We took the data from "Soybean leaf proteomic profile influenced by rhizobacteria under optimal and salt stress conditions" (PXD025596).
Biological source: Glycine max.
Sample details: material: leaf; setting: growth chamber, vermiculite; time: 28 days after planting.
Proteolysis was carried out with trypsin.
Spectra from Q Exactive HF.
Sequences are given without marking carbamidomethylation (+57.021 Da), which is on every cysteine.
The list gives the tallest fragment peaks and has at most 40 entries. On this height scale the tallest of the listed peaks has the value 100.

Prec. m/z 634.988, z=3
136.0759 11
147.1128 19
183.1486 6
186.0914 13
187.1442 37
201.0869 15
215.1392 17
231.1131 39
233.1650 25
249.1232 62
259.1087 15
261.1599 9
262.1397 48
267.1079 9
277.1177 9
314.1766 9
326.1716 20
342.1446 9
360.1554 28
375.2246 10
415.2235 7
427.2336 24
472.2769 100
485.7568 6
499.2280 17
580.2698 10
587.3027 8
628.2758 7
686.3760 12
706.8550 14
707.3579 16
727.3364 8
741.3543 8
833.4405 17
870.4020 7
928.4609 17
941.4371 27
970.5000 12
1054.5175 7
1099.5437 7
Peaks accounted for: y1 at 147.1128, int(TL-CO) at 187.1442, int(AE) at 201.0869, int(TL) at 215.1392, a2 at 249.1232, b2-H2O at 259.1087, y2 at 262.1397, int(EH) at 267.1079, b2 at 277.1177, int(DPL) at 326.1716, b3-H2O at 360.1554, y3 at 375.2246, y4 at 472.2769, y8^2 at 485.7568, int(HFVD) at 499.2280, y5 at 587.3027, y6 at 686.3760, y12^2 at 706.8550, y12^2 13C at 707.3579, y7 at 833.4405, y8 at 970.5000, y9 at 1099.5437
ID: EFTLAEIEHFVDPLDK
ID confidence: high, 99%
PTMs: none | Source protein: glycine--tRNA ligase (LOC100810476, I1KZJ9) | Species: Glycine max | Observed mass: 1901.942 Da